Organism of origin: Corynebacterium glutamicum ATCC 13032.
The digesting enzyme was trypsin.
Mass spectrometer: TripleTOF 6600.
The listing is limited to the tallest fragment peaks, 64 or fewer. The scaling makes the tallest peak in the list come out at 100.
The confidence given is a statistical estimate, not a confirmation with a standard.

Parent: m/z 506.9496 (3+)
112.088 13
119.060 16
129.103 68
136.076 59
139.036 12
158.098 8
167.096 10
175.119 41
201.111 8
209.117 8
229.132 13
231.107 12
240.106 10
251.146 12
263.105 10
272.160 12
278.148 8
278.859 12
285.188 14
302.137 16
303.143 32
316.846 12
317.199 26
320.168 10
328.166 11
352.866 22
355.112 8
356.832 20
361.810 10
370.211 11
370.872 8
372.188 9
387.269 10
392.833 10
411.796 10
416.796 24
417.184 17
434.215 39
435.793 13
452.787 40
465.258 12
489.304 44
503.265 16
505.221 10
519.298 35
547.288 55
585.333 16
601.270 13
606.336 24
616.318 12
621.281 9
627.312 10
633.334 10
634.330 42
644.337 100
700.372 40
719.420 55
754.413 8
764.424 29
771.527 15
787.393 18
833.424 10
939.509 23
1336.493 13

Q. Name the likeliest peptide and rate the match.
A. YRNISIKPTEAAR
ID confidence: 0.99

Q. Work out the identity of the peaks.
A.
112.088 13 immonium R-NH3
119.060 16 n/a
129.103 68 n/a
136.076 59 immonium Y
139.036 12 n/a
158.098 8 n/a
167.096 10 n/a
175.119 41 y1
201.111 8 n/a
209.117 8 n/a
229.132 13 y2-NH3
231.107 12 n/a
240.106 10 n/a
251.146 12 n/a
263.105 10 n/a
272.160 12 n/a
278.148 8 n/a
278.859 12 n/a
285.188 14 n/a
302.137 16 internal TEA
303.143 32 b2-NH3
316.846 12 n/a
317.199 26 y3
320.168 10 b2
328.166 11 n/a
352.866 22 n/a
355.112 8 n/a
356.832 20 n/a
361.810 10 n/a
370.211 11 n/a
370.872 8 n/a
372.188 9 n/a
387.269 10 n/a
392.833 10 n/a
411.796 10 n/a
416.796 24 n/a
417.184 17 b3-NH3
434.215 39 b3
435.793 13 n/a
452.787 40 n/a
465.258 12 n/a
489.304 44 n/a
503.265 16 n/a
505.221 10 n/a
519.298 35 n/a
547.288 55 n/a
585.333 16 n/a
601.270 13 n/a
606.336 24 a5
616.318 12 b5-H2O
621.281 9 n/a
627.312 10 y6-NH3
633.334 10 n/a
634.330 42 b5
644.337 100 y6
700.372 40 n/a
719.420 55 n/a
754.413 8 y7-H2O
764.424 29 n/a
771.527 15 n/a
787.393 18 n/a
833.424 10 n/a
939.509 23 n/a
1336.493 13 n/a

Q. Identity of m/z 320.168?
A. The peak at m/z 320.168 comes from b2, that is, the first 2 residues (YR), charge 1+.